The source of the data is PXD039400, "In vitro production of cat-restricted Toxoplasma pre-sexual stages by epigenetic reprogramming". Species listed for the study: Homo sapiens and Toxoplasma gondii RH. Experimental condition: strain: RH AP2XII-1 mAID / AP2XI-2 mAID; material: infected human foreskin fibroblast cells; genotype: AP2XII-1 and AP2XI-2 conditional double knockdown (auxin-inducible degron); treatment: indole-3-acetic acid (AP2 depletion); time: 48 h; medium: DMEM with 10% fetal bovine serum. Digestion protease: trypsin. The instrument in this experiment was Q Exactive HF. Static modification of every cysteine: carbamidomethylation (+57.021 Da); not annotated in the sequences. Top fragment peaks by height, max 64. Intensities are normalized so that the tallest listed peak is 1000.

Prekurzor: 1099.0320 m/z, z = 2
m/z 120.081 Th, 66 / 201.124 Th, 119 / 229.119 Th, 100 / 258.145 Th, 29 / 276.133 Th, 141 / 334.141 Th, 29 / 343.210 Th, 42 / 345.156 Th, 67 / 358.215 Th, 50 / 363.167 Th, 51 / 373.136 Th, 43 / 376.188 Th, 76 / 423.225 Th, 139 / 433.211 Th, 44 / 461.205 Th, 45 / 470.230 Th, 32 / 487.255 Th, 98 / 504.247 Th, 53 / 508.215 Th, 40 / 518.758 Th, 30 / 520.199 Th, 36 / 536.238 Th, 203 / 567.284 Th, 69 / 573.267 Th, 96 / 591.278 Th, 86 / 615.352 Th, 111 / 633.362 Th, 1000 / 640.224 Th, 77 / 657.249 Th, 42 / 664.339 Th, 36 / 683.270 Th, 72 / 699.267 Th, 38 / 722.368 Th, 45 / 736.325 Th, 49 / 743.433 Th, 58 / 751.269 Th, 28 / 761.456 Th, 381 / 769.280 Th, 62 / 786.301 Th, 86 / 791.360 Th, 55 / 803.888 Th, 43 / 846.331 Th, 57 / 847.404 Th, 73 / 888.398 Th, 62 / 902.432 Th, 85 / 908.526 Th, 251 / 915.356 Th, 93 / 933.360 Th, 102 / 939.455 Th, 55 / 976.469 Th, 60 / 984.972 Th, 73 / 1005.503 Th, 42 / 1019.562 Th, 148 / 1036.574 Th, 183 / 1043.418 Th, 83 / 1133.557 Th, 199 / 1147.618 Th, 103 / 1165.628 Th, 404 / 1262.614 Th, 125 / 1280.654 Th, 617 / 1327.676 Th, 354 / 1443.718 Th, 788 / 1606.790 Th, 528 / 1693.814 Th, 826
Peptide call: DIFQSYYDEQFKPLFEK
P(correct): 0.99
Competing matches: none found
Monoisotopic mass: 2196.0415 Da; Share of listed intensity explained: 73%; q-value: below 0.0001; Measured neutral mass: 2196.049 Da
Assigned peaks:
m/z 120.081 Th, 66 <F immonium> / 201.124 Th, 119 <a2> / 229.119 Th, 100 <b2> / 258.145 Th, 29 <y2-H2O> / 276.133 Th, 141 <internal FQ> / 334.141 Th, 29 <none> / 343.210 Th, 42 <none> / 345.156 Th, 67 <internal FQS-H2O> / 358.215 Th, 50 <internal PLF> / 363.167 Th, 51 <internal FQS> / 373.136 Th, 43 <internal DEQ> / 376.188 Th, 76 <b3> / 423.225 Th, 139 <y3> / 433.211 Th, 44 <none> / 461.205 Th, 45 <none> / 470.230 Th, 32 <none> / 487.255 Th, 98 <internal PLFE> / 504.247 Th, 53 <b4> / 508.215 Th, 40 <none> / 518.758 Th, 30 <none> / 520.199 Th, 36 <none> / 536.238 Th, 203 <none> / 567.284 Th, 69 <none> / 573.267 Th, 96 <b5-H2O> / 591.278 Th, 86 <b5> / 615.352 Th, 111 <y5-H2O> / 633.362 Th, 1000 <y5> / 640.224 Th, 77 <none> / 657.249 Th, 42 <none> / 664.339 Th, 36 <none> / 683.270 Th, 72 <none> / 699.267 Th, 38 <none> / 722.368 Th, 45 <y11++> / 736.325 Th, 49 <b6-H2O> / 743.433 Th, 58 <none> / 751.269 Th, 28 <none> / 761.456 Th, 381 <y6> / 769.280 Th, 62 <none> / 786.301 Th, 86 <none> / 791.360 Th, 55 <none> / 803.888 Th, 43 <y12++> / 846.331 Th, 57 <none> / 847.404 Th, 73 <y13++> / 888.398 Th, 62 <none> / 902.432 Th, 85 <y14-H2O++> / 908.526 Th, 251 <y7> / 915.356 Th, 93 <none> / 933.360 Th, 102 <none> / 939.455 Th, 55 <none> / 976.469 Th, 60 <y15-NH3++> / 984.972 Th, 73 <y15++> / 1005.503 Th, 42 <none> / 1019.562 Th, 148 <y8-NH3> / 1036.574 Th, 183 <none> / 1043.418 Th, 83 <none> / 1133.557 Th, 199 <none> / 1147.618 Th, 103 <y9-H2O> / 1165.628 Th, 404 <y9> / 1262.614 Th, 125 <none> / 1280.654 Th, 617 <y10> / 1327.676 Th, 354 <none> / 1443.718 Th, 788 <y11> / 1606.790 Th, 528 <y12> / 1693.814 Th, 826 <y13>